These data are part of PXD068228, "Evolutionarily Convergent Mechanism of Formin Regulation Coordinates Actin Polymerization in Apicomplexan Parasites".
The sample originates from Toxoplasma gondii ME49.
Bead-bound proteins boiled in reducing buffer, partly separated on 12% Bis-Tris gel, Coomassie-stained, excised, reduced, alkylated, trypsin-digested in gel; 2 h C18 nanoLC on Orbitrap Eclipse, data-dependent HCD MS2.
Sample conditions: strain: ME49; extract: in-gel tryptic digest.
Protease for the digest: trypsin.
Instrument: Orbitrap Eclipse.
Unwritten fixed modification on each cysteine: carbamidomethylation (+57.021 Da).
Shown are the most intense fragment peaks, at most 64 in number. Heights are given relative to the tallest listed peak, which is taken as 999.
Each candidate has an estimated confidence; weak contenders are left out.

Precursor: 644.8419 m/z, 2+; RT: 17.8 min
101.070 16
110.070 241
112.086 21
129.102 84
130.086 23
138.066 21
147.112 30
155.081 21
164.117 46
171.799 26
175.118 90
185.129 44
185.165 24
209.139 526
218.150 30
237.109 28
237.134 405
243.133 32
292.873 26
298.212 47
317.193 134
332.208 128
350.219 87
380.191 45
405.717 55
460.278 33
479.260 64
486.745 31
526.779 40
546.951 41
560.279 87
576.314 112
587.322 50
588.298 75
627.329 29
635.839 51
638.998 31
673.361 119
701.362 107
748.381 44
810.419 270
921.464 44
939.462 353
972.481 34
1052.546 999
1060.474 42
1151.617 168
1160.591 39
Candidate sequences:
1. HVIEHLQDAAR: 0.99
Monoisotopic mass: 1287.6684 Da
Precursor error: +0.7 ppm
Share of listed intensity explained: 82%
From protein: Hydrolase, NUDIX family protein (TGME49_227450, S8GFM7)
Organism: Toxoplasma gondii
Stretches of unproven order: Q7-D8
Peak identities: y1 (175.12) | y3 (317.19) | y5 (560.28) | y6 (673.36) | y7 (810.42) | y7++ (405.72) | y8 (939.46) | y9 (1052.55) | y9++ (526.78) | y10 (1151.62) | y10++ (576.31) | b2 (237.13) | b3 (350.22) | b4 (479.26) | b8 (972.48) | b8++ (486.75) | y8-H2O (921.46) | b3-H2O (332.21) | a2 (209.14) | precursor-H2O++ (635.84) | IE internal (243.13) | IEH internal (380.19) | Q immonium (101.07) | H immonium (110.07) | R-NH3 immonium (112.09)